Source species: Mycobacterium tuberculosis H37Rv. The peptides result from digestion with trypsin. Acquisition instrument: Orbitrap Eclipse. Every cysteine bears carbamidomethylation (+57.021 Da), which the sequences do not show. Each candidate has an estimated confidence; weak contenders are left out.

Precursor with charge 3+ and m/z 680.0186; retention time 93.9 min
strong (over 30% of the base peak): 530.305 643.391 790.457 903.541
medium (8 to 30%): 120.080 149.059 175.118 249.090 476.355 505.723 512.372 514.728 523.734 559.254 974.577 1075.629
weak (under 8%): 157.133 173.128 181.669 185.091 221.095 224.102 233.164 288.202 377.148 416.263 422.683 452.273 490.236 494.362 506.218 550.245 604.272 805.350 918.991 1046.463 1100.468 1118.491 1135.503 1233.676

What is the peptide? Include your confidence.
M[Oxidation]TGALNNSGTTAIFINQLR, 99%

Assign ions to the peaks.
{"y1 +R": 175.118, "y2 +L": 288.202, "y3 +Q": 416.263, "y4 +N": 530.305, "y5 +I": 643.391, "y6 +F": 790.457, "y7 +I": 903.541, "y7 2+": 452.273, "y8 +A": 974.577, "y9 +T": 1075.629, "b2 +M[Oxidation]T": 249.090, "b4 +GA": 377.148, "b5 +L": 490.236, "b6 +N": 604.272, "b8 +NS": 805.350, "b12": 1135.503, "b2-CH4SO": 185.091, "b11-H2O": 1046.463, "a2": 221.095, "imm(F)": 120.080}